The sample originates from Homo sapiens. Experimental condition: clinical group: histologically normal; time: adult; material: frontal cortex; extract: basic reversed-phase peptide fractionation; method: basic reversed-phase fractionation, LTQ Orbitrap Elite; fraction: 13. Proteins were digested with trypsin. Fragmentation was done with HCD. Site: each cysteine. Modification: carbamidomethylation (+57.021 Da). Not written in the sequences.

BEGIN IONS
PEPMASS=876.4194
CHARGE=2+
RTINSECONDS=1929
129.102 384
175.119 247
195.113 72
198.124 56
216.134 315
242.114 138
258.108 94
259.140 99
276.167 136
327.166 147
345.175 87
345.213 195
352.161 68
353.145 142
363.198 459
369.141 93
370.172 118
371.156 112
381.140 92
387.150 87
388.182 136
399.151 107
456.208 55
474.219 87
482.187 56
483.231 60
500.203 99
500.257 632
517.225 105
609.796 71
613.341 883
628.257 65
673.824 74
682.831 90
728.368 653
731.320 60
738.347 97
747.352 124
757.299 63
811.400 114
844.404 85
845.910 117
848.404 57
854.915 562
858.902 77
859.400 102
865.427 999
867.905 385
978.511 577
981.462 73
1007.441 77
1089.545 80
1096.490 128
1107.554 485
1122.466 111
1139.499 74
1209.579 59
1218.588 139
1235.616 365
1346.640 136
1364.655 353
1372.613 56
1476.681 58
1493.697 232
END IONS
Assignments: 175.119: y1 +R, 276.167: y2 +T, 363.198: y3 +S, 500.257: y4 +H, 613.341: y5 +I, 728.368: y6 +D, 865.427: y7 +H, 978.511: y8 +L, 1107.554: y9 +E, 1235.616: y10 +Q, 1364.655: y11 +E, 682.831: y11^2, 1493.697: y12 +E, 747.352: y12^2, 811.400: y13^2 +K, 259.140: b2 +(carb)-SK, 388.182: b3 +E, 517.225: b4 +E, 1139.499: b9, 1476.681: b12 +IHS, 483.231: y4-NH3, 848.404: y7-NH3, 1089.545: y9-H2O, 1218.588: y10-NH3, 609.796: y10-NH3^2, 1346.640: y11-H2O, 673.824: y11-H2O^2, 738.347: y12-H2O^2, 242.114: b2-NH3, 370.172: b3-H2O, 371.156: b3-NH3, 500.203: b4-NH3, 628.257: b5-NH3, 757.299: b6-NH3, 1007.441: b8-NH3, 1122.466: b9-NH3, 1372.613: b11-NH3, 867.905: p-NH3^2, 258.108: EQ internal, 369.141: EEQ-H2O internal, 387.150: EEQ internal
Suggested sequence: (carb)-SKEEQELHDIHSTR
Est. probability: 0.99
Modified residues: carbamylation on the N-terminus | Chemical formula: C71H114N24O28 | Intensity explained: 74% | Backbone bonds with an ion: 13 of 13 | Protein match: Neuronal membrane glycoprotein M6-a (GPM6A, P51674) | Position in protein: 256-269 | Taxon: Homo sapiens | Neutral mass: 1750.824 Da